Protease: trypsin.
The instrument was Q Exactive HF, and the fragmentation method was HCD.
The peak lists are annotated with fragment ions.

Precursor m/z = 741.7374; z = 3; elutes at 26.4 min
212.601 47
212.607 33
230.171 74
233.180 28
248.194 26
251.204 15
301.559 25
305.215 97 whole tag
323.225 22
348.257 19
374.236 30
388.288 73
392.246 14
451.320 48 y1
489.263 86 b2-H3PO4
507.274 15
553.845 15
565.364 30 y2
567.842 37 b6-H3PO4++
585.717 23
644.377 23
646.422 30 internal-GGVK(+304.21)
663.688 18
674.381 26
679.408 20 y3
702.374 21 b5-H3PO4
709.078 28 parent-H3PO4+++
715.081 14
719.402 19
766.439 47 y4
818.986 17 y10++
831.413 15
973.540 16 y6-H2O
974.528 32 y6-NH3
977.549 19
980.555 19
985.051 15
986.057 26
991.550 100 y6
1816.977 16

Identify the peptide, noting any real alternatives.
* (+304.21)-S(+79.97)DGGVK(+304.21)PQSNNK(+304.21) (0.99)